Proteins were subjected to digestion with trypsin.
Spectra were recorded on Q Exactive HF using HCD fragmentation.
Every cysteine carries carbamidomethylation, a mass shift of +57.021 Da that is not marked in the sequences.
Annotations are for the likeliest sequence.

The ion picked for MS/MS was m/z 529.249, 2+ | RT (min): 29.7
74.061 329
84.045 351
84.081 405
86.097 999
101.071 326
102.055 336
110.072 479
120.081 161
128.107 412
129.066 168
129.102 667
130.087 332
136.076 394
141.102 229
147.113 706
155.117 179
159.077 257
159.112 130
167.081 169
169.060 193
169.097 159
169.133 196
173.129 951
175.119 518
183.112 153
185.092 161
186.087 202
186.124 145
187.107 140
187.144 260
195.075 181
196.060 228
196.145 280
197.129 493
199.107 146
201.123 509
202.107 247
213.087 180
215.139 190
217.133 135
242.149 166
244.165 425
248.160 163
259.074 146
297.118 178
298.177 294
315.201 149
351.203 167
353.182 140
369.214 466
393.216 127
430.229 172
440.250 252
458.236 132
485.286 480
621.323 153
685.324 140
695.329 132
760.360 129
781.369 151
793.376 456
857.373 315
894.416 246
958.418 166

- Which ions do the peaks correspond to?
  147.113 y1, 393.216 y3, 685.324 y5, 857.373 y7, 958.418 y8, 201.123 b2, 129.102 y1-H2O, 130.087 y1-NH3, 621.323 y5-CH4SO, 793.376 y7-CH4SO, 894.416 y8-CH4SO, 183.112 b2-H2O, 173.129 a2, 74.061 imm T, 84.045 imm E-H2O, 84.081 imm K-NH3, 102.055 imm E, 136.076 imm Y

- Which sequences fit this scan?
  VTGDYEM[+15.9949]VK
Probability: 99%

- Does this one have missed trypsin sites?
  None present.

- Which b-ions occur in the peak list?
  b2.